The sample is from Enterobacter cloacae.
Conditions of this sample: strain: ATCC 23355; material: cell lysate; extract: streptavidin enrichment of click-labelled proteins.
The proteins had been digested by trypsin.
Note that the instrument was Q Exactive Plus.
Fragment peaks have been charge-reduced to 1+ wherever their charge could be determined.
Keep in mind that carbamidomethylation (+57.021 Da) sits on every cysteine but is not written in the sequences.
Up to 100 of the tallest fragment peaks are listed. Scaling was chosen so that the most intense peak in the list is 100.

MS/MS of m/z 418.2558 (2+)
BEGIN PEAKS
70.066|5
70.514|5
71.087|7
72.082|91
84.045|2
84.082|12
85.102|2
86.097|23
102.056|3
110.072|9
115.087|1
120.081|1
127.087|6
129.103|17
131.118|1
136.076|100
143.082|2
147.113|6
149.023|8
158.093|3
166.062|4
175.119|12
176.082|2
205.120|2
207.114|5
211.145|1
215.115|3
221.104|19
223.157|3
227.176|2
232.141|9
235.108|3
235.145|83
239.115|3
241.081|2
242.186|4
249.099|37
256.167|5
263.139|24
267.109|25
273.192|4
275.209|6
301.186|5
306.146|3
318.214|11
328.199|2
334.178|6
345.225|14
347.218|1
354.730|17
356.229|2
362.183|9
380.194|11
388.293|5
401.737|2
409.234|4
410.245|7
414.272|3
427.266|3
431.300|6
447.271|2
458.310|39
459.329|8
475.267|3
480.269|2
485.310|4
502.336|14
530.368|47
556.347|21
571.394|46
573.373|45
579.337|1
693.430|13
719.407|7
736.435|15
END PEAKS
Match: VYAALK(+43.01)K - high
Modifications: carbamylation on K6
Molecular formula: C39H66N10O10
Calculated mass: 834.4963 Da
Precursor mass error: +0.8 ppm
Bonds covered: 6 of 6
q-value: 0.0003
Source protein: Pyruvate dehydrogenase E1 component (aceE, A0A330GE00)
Organism: Enterobacter cloacae
Residues the ladder does not order: none
Peak identities: 72.082 is imm. V, 84.082 is imm. K-NH3, 86.097 is imm. L/I, 115.087 is internal-AA-CO, 129.103 is y1-H2O, 136.076 is imm. Y, 143.082 is internal-AA, 147.113 is y1, 207.114 is internal-YA-CO, 235.108 is internal-YA, 235.145 is a2, 256.167 is internal-AAL, 263.139 is b2, 301.186 is y2-NH3, 306.146 is internal-YAA, 318.214 is y2, 334.178 is b3, 356.229 is internal-ALK(+43.01), 414.272 is y3-NH3, 427.266 is internal-AALK(+43.01), 431.300 is y3, 485.310 is y4-NH3, 502.336 is y4, 556.347 is y5-NH3, 573.373 is y5, 719.407 is y6-NH3, 736.435 is y6